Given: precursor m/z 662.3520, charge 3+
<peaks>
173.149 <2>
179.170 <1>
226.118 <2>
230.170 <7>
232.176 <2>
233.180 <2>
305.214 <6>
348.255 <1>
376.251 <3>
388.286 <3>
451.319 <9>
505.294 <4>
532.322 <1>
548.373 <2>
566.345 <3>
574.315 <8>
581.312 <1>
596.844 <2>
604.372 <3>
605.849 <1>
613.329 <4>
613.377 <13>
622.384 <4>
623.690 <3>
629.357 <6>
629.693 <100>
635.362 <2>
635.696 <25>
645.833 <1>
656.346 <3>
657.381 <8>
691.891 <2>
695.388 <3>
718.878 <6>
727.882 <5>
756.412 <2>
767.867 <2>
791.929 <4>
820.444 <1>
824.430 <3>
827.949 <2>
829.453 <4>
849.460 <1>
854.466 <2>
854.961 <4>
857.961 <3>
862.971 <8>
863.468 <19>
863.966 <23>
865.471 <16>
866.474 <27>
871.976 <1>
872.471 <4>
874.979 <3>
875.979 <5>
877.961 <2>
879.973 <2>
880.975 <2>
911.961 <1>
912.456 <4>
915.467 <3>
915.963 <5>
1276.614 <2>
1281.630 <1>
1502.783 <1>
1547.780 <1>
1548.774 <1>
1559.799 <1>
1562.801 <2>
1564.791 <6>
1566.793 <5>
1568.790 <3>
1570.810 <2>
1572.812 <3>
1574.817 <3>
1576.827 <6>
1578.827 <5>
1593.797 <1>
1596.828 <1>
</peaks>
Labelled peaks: 305.214 -> tag ion, 348.255 -> a1, 376.251 -> b1, 451.319 -> y1, 505.294 -> b2, 532.322 -> b5-H3PO4++, 566.345 -> y2, 574.315 -> b3-H3PO4, 581.312 -> b5++, 596.844 -> b6-H3PO4++, 629.693 -> parent-H3PO4+++, 645.833 -> b6++, 656.346 -> parent-H2O+++, 657.381 -> y6++, 691.891 -> y7-H3PO4++, 695.388 -> y3, 718.878 -> b8-H3PO4++, 756.412 -> y8-H3PO4++, 767.867 -> b8++, 824.430 -> y4
Match: (+304.21)-AES(+79.97)GK(+304.21)EEDK(+304.21) (0.99)
Theoretical neutral mass: 1984.0336 Da; Precursor mass error: +0.3 ppm; Bond coverage: 7 of 8; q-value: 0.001; Source protein: Translocation protein SEC62 (SEC62, Q99442); Measured neutral mass: 1984.034 Da

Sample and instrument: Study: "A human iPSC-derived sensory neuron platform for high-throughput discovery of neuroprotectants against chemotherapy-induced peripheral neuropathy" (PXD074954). Species of origin: Homo sapiens. Sample details: run type: fraction series; extract: Fe-NTA phosphopeptide enrichment; fraction: 4. The proteins had been digested by trypsin. Which instrument and fragmentation? Orbitrap Ascend and HCD.